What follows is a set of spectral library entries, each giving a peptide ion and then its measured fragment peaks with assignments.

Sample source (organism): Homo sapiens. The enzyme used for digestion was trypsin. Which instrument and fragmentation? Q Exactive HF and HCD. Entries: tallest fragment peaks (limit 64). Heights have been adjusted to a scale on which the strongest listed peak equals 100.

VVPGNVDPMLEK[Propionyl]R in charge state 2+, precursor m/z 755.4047
104.053 7 immonium M
129.103 9
131.119 9
136.076 7
140.108 55
155.082 10
157.134 11
171.150 11 a2
175.120 35 y1
185.129 8
242.151 22
256.167 7
269.126 27 internal PGN
303.180 8
303.263 9
313.188 19
330.146 12
340.199 16
359.241 10 y2
368.196 12 internal VPGN
374.215 8
466.197 9
472.290 21
473.286 14
483.220 39 internal PGNVD
511.218 7
546.734 18
558.331 7
582.254 22
588.313 11
592.846 15
593.338 11
656.326 28
656.841 23
671.423 8
706.868 8
716.375 17
746.936 15
749.449 6
761.313 7
771.443 14
787.412 35
798.973 7
829.463 100 y6
855.551 12
858.445 41
862.036 6
944.491 35 y7
955.555 15
971.524 17
975.589 7
1011.614 6
1021.445 7
1043.558 9 y8
1084.608 19
1092.463 6
1102.571 7
1115.660 6
1163.500 23
1197.679 10
1214.632 9 y10
1268.727 23
1294.552 13
1311.682 14 y11
Assignment confidence: high

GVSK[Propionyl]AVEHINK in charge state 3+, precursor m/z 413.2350
86.097 15 immonium L/I
110.072 9 immonium H
129.103 100 a2
130.088 2 y1-NH3
140.107 34
143.118 3
147.113 3 y1
157.098 17 b2
175.120 5
183.113 3
183.150 5
193.612 1
200.140 2 internal IN-CO
201.124 4
211.108 2
211.144 3
213.124 3
228.135 5 internal IN
237.124 4
244.130 2 b3
251.151 2 internal HI
254.150 2 internal SK[Propionyl]-H2O
256.164 1
259.141 1
261.156 6 y2
267.109 2 internal EH
272.126 4
272.161 12 internal SK[Propionyl]
276.168 1
284.172 6
298.680 2
303.247 1
325.189 2 internal SK[Propionyl]A-H2O
343.198 9 internal SK[Propionyl]A
366.177 2 internal VEH
369.190 2
374.241 3 y3
378.735 3
380.195 2 internal EHI
386.215 14
390.231 2
405.728 3 y7^2
409.224 2
422.208 1
430.277 4
437.215 5 internal AVEH
439.231 9
497.790 4 y8^2
511.299 5 y4
522.308 2
541.306 5 y9^2
550.299 5
552.315 7
567.337 4
596.353 14
622.335 2 y5-H2O
640.344 6 y5
664.338 2
667.343 22
708.371 2
739.409 6 y6
793.428 2 y7-NH3
810.448 18 y7
821.454 1
Assignment confidence: high

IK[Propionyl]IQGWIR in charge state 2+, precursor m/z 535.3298
81.281 3
84.045 2 immonium Q-NH3
84.082 28
85.825 2
86.097 100 immonium L/I
102.056 2
104.053 5
110.072 6
120.081 4
126.092 3
129.103 8
130.098 2
131.119 4
136.077 10
140.108 62
147.113 3
157.134 5
169.134 7
175.120 21 y1
194.129 5
197.129 4
213.124 4
216.451 4
226.119 2
251.151 4
255.146 6
267.081 2
270.219 12 a2
281.052 3
281.186 9 b2-NH3
282.186 2
288.204 4 y2
298.214 45 b2
299.063 11
299.175 2 internal IQG
303.224 4
303.266 2
310.214 2
351.721 3
411.299 4 b3
415.037 5
421.190 3
457.258 2 y3-NH3
478.790 5 y7^2
525.802 2
531.307 18 y4
589.355 2
607.421 2
641.358 2
642.339 4 y5-NH3
655.359 2
659.365 43 y5
683.363 5
684.356 3
702.436 2
719.360 4
731.435 2
772.285 3
772.449 88 y6
774.444 3
796.437 4
802.392 2
956.571 18 y7
1046.505 3
Assignment confidence: high

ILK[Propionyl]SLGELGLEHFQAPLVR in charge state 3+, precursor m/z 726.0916
157.134 18
159.092 12
173.129 12 internal SL-CO
175.120 37 y1
199.181 56 a2
201.124 13 internal SL
227.177 24 b2
241.156 11 b4-NH3^2
244.167 10 internal K[Propionyl]S-CO
254.151 19 internal K[Propionyl]S-H2O
272.126 11
272.163 22 internal K[Propionyl]S
298.213 16 internal LK[Propionyl]
300.156 9 internal LGE
303.230 13
312.193 15
367.236 16
383.230 23
385.249 18
411.297 40 b3
413.242 8 internal LGEL
453.285 10
480.320 9 b4-H2O
484.267 9
484.340 20
496.315 9
541.286 14
550.333 10
555.362 24 y5
633.855 23 y11^2
650.702 10 y17^3
683.426 29 y6
684.417 11
688.355 20
690.400 26 y12^2
729.421 8
754.917 7 y13^2
755.414 10 y13^2 M+1
759.392 10
783.428 65 y14^2
830.493 43 y7
839.970 35 y15^2
840.473 41 y15^2 M+1
843.471 14
874.461 15
874.979 10 y16-NH3^2
883.486 100 y16^2
929.578 8
949.532 13
956.554 18
967.044 9 y17-NH3^2
967.549 50 y8
975.547 51 y17^2
988.464 25
1069.640 11
1083.540 10
1087.540 12
1096.594 34 y9
1209.675 9 y10
1250.599 9
1266.702 33 y11
1267.688 19
1379.780 10 y12
1565.835 8 y14
Assignment confidence: high

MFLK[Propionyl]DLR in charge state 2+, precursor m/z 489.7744
70.066 6
72.082 10
75.593 3
77.824 2
84.082 36
84.087 2
86.097 27 immonium L/I
102.056 2
102.092 9
104.054 45 immonium M
120.081 19 immonium F
129.103 2
130.098 2
132.081 3
140.107 96
157.134 18
158.093 4 y1-NH3
159.093 2
175.119 26 y1
177.103 2
206.100 21
233.166 6 internal FL-CO
234.125 2
251.122 73 a2
261.161 3 internal FL
262.120 3
270.218 100 internal LK[Propionyl]-CO
279.117 19 b2
281.187 2
288.204 53 y2
289.134 4
298.213 11 internal LK[Propionyl]
300.157 4 internal K[Propionyl]D
303.223 4
303.267 4
306.159 8
350.721 9 y5^2
375.205 5
392.201 2 b3
402.220 2
403.231 14 y3
412.255 6
413.241 7 internal LK[Propionyl]D
419.244 7
424.254 5 y6^2
445.287 2
480.775 2 precursor-H2O^2
559.330 2
560.310 2 internal FLK[Propionyl]D
566.314 15
576.977 2
577.321 2
587.352 37 y4
620.330 2
663.334 7
680.356 94
691.328 4
700.437 69 y5
701.318 2
701.556 2
793.443 25
804.415 5
847.506 35 y6
857.480 2
Assignment confidence: high